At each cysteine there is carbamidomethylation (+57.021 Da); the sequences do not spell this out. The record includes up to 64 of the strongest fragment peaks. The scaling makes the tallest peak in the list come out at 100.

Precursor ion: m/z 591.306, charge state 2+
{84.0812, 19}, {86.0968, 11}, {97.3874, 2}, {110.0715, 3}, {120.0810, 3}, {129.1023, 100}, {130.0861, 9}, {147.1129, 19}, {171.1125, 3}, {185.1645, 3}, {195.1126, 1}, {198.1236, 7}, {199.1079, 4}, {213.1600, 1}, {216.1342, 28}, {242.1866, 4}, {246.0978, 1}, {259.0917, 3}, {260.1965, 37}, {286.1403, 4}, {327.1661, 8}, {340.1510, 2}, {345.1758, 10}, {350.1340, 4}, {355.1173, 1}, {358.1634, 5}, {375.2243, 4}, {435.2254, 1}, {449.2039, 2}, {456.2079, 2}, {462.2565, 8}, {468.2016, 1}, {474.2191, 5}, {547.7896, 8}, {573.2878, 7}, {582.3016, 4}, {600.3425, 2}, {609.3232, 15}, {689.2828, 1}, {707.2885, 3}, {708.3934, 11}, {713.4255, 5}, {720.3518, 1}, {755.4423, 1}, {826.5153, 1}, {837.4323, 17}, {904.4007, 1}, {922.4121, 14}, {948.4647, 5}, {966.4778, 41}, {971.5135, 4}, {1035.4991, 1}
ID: SKEEVFSDIK (0.99)
Modifications: none
Molecular formula: C52H84N12O19
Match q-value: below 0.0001
Observed mass: 1180.597 Da
Peaks accounted for:
{84.0812, 19} (immonium K-NH3), {86.0968, 11} (immonium L/I), {97.3874, 2} (?), {110.0715, 3} (?), {120.0810, 3} (immonium F), {129.1023, 100} (y1-H2O), {130.0861, 9} (y1-NH3), {147.1129, 19} (y1), {171.1125, 3} (?), {185.1645, 3} (?), {195.1126, 1} (?), {198.1236, 7} (b2-H2O), {199.1079, 4} (b2-NH3), {213.1600, 1} (?), {216.1342, 28} (b2), {242.1866, 4} (y2-H2O), {246.0978, 1} (?), {259.0917, 3} (internal EE), {260.1965, 37} (y2), {286.1403, 4} (?), {327.1661, 8} (b3-H2O), {340.1510, 2} (internal EEV-H2O), {345.1758, 10} (b3), {350.1340, 4} (internal FSD), {355.1173, 1} (?), {358.1634, 5} (internal EEV), {375.2243, 4} (y3), {435.2254, 1} (?), {449.2039, 2} (internal VFSD), {456.2079, 2} (b4-H2O), {462.2565, 8} (y4), {468.2016, 1} (?), {474.2191, 5} (b4), {547.7896, 8} (y9++), {573.2878, 7} (b5), {582.3016, 4} (p-H2O++), {600.3425, 2} (?), {609.3232, 15} (y5), {689.2828, 1} (?), {707.2885, 3} (?), {708.3934, 11} (y6), {713.4255, 5} (?), {720.3518, 1} (b6), {755.4423, 1} (?), {826.5153, 1} (?), {837.4323, 17} (y7), {904.4007, 1} (b8-H2O), {922.4121, 14} (b8), {948.4647, 5} (y8-H2O), {966.4778, 41} (y8), {971.5135, 4} (?), {1035.4991, 1} (b9)

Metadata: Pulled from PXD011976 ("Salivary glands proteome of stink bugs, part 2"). The sample analysed here came from Nezara viridula. Sample details: material: salivary glands; sex and stage: mature female; extract: soluble protein extract, trypsin digest. The digesting enzyme was trypsin. The instrument in this experiment was Q Exactive Plus.